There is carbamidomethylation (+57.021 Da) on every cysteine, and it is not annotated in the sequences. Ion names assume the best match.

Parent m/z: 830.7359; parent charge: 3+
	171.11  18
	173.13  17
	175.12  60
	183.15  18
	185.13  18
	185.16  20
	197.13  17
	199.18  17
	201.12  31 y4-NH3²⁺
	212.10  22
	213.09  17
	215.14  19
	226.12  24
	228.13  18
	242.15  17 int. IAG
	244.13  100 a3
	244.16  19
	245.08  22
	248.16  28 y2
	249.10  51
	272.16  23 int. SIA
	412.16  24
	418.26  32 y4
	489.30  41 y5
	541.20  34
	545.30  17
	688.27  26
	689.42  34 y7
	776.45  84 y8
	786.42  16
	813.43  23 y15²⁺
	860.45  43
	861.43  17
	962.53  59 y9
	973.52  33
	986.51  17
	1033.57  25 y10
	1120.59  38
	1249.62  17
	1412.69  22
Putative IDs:
* AAEDFSEDKYTEAAWSSIAGLTK	0.90
Formula: C110H164N26O40
Matched intensity: 42%
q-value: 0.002
Cleavage: one end was not made by the enzyme

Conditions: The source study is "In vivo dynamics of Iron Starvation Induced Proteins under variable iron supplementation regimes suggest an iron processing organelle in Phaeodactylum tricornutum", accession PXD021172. The sample under study is from Phaeodactylum tricornutum. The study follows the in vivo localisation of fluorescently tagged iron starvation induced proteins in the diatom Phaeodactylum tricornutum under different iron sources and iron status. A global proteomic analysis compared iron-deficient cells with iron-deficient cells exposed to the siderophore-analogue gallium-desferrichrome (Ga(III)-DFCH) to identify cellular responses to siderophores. The sample: material: cells. Digestion: trypsin. The measurements were made on Q Exactive Plus.